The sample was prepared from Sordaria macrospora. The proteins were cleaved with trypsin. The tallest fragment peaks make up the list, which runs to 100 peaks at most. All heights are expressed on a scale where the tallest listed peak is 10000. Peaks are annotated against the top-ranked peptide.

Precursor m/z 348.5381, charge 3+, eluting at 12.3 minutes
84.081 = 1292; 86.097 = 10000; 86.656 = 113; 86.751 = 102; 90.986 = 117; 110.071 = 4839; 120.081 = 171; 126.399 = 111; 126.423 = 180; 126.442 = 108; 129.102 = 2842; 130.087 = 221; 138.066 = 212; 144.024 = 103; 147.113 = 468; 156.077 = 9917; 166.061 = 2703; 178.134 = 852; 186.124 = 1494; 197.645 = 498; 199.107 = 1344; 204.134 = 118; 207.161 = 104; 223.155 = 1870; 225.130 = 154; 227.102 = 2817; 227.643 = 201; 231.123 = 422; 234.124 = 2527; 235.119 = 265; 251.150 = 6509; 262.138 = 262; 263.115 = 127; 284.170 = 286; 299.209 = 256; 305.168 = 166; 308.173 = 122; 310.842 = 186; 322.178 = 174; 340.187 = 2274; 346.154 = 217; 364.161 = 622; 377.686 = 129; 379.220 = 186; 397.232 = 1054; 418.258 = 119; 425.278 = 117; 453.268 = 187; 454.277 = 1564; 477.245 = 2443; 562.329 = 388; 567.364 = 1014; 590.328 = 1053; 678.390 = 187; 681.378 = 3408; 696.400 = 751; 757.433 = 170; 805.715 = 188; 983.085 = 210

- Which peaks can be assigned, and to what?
  156.077 [y1]; 284.170 [y2]; 454.277 [y4]; 227.643 [y4^2+]; 567.364 [y5]; 696.400 [y6]; 397.232 [y7^2+]; 310.842 [y8^3+]; 251.150 [b2]; 477.245 [b4]; 590.328 [b5]; 138.066 [y1-H2O]; 678.390 [y6-H2O]; 223.155 [a2]; 186.124 [int. GK]; 199.107 [int. PE-CO]; 227.102 [int. PE]; 235.119 [int. HP]; 299.209 [int. LGK]; 322.178 [int. PEL-H2O]; 340.187 [int. PEL]; 346.154 [int. HPE-H2O]; 364.161 [int. HPE]; 453.268 [int. PELL]; 84.081 [imm K-NH3]; 86.097 [imm L/I]; 110.071 [imm H]

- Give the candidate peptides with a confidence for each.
  LHPELLGKH
P(correct): 0.99